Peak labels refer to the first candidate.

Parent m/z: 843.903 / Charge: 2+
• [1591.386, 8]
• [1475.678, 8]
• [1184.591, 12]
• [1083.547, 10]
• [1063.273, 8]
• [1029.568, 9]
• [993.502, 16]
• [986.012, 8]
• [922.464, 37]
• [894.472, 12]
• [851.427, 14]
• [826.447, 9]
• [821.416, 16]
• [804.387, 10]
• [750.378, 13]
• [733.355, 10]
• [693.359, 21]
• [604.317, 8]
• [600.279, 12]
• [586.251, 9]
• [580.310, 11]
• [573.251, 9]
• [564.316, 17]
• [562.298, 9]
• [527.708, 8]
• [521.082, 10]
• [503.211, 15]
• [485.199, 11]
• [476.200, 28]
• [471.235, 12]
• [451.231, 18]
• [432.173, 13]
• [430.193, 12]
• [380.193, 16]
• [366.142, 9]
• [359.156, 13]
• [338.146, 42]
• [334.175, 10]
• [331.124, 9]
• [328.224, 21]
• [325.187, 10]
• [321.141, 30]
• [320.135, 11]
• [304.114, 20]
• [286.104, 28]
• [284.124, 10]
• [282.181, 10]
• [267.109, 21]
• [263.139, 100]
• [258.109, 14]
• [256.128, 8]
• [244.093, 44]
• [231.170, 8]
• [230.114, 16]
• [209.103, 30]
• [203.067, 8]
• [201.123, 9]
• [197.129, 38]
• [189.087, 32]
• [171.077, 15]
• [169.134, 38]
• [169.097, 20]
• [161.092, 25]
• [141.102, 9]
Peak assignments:
263.139	y2 +PF
334.175	y3 +A
471.235	y4 +H
600.279	y5 +E
826.447	y7 +LI
1083.547	y9 +QE
1184.591	y10 +T
189.087	b2 +TS
304.114	b3 +D
432.173	b4 +Q
503.211	b5 +A
171.077	b2-H2O
286.104	b3-H2O
485.199	b5-H2O
586.251	b6-H2O
161.092	a2
320.135	int. EHA-H2O
331.124	int. SDQ
338.146	int. EHA
359.156	int. TQE
380.193	int. IEH
430.193	int. ATQE
451.231	int. IEHA
Matches:
1. TSDQATQELIEHAPF: secure, 99%
Molecular formula: C73H111N19O27 | Theoretical neutral mass: 1685.7897 Da | Share of listed intensity explained: 41% | Bond coverage: 10 of 14 | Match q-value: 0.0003 | Taxon: Caenorhabditis elegans | Measured neutral mass: 1685.791 Da

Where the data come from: Origin (species): Caenorhabditis elegans. Sample conditions: strain: syp-4::ha(ie29); gfp::cosa-1(meIs8); genotype: HA-tagged SYP-4, GFP-tagged COSA-1; material: meiotic nuclei from germline; time: young adult (48 hours after L1); medium: peptone-enriched nematode growth medium with E. coli OP50; treatment: bait: anti-HA antibody (SYP-4::HA); extract: anti-HA immunoprecipitation, in-gel digestion. Protein digestion was performed with chymotrypsin.